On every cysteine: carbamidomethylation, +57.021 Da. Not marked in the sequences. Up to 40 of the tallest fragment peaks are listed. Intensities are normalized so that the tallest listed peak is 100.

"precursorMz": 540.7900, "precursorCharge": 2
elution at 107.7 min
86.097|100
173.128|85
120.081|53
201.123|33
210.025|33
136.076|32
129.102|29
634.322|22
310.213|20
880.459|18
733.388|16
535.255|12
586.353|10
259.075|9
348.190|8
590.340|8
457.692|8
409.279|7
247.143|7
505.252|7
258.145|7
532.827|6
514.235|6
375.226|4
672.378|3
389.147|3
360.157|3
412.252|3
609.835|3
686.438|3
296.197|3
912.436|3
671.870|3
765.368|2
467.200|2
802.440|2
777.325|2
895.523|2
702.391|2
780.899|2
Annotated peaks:
| m/z | ion |
|---|---|
| 86.097 | imm. L/I |
| 173.128 | a2 |
| 120.081 | imm. F |
| 201.123 | b2 |
| 129.102 | y1-H2O |
| 634.322 | y5 |
| 880.459 | y7 |
| 733.388 | y6 |
| 535.255 | y4 |
| 348.190 | b3 |
| 247.143 | internal FV |
| 375.226 | y3 |
| 389.147 | internal CLD |
Possible identities:
- SLFVVCLDK, 0.99
Mods: only the fixed ones; Chemical formula: C49H81N11O14S; Monoisotopic mass: 1079.5685 Da; Precursor error: -2.8 ppm; Bond coverage: 5 of 8; Protein match: Choline/carnitine acyltransferase domain-containing protein (B0395.3, Q17499); Observed mass: 1079.565 Da; Order not fixed by the main ion series: S1-L2, L7-K9

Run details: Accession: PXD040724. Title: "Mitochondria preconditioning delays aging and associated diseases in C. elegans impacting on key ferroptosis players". Biological source: Caenorhabditis elegans. Digested with trypsin. Spectrometer: Q Exactive.